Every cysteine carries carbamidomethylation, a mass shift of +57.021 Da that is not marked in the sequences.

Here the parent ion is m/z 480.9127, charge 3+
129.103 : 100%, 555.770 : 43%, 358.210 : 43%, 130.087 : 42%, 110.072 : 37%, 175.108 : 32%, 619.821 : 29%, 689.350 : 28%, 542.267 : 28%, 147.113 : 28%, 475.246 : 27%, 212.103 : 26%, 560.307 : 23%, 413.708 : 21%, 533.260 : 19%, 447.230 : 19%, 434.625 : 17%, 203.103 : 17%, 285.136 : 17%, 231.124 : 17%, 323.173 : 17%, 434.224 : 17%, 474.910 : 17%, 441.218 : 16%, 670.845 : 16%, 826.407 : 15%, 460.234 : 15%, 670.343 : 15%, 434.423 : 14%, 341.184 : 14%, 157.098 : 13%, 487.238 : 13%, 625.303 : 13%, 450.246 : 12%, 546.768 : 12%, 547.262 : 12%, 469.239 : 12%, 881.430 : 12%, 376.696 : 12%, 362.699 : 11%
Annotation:
  147.113 y1 +K
  358.210 y3 +PN
  560.307 y5 +TT
  689.350 y6 +E
  826.407 y7 +H
  413.708 y7++
  487.238 y8++ +F
  555.770 y9++ +H
  619.821 y10++ +K
  670.343 y11++ +T
  447.230 y11+++
  203.103 b2 +TT
  376.696 b6++
  881.430 b7 +E
  441.218 b7++
  542.267 b9++ +TT
  129.103 y1-H2O
  130.087 y1-NH3
  341.184 y3-NH3
  546.768 y9-H2O++
  547.262 y9-NH3++
  157.098 b3-H2O++
  450.246 b4-H2O
  533.260 b9-H2O++
  175.108 a2
  474.910 precursor-H2O+++
  212.103 internal PN
  285.136 internal HF
  110.072 Imm-H
  475.246 precursor-H2O+++ isotope
  670.845 y11++ isotope
Top hit: TTKHFHETTPNK
Chance of being right: 0.99
PTMs: none; Calculated monoisotopic mass: 1439.7157 Da; Organism: Homo sapiens; Precursor neutral mass: 1439.716 Da; Stretches of unproven order: P10-N11

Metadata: Organism of origin: Homo sapiens. Digestion protease: trypsin. The fragments were produced by HCD.